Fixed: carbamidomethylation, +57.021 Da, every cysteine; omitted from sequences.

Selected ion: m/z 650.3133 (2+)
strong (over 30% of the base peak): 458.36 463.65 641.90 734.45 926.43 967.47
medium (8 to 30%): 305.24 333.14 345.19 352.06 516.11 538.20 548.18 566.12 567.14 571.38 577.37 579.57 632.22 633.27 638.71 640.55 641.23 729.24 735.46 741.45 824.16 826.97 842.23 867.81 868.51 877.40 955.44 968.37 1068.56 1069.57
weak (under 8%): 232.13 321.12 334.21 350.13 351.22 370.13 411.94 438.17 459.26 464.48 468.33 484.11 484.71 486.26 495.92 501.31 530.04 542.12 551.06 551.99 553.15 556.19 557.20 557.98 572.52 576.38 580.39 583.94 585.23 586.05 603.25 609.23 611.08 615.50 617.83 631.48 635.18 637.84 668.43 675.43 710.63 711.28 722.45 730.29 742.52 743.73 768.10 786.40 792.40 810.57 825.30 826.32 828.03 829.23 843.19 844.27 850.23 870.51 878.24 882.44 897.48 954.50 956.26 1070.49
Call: DDDGYYIILGR
Confidence: 99%
Molecular formula: C58H86N14O20; Matched intensity: 35%
Explained peaks:
232.13 → y2
345.19 → y3
458.36 → y4
459.26 → y4 isotope
538.20 → a5
548.18 → b5-H2O
566.12 → b5
567.14 → b5 isotope
571.38 → y5
572.52 → y5 isotope
641.23 → p-H2O^2
711.28 → b6-H2O
729.24 → b6
730.29 → b6 isotope
734.45 → y6
735.46 → y6 isotope
842.23 → b7
843.19 → b7 isotope
897.48 → y7
954.50 → y8
955.44 → b8
956.26 → b8 isotope
1068.56 → b9
1069.57 → y9
1070.49 → y9 isotope

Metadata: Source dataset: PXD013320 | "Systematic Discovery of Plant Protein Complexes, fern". The biological material was derived from Ceratopteris richardii. Sample conditions: run type: fraction series; material: frond extract; extract: native extract, size exclusion chromatography. The sample was digested using trypsin. Instrument = Orbitrap Fusion. Fragment m/z values are accurate only to about 0.5.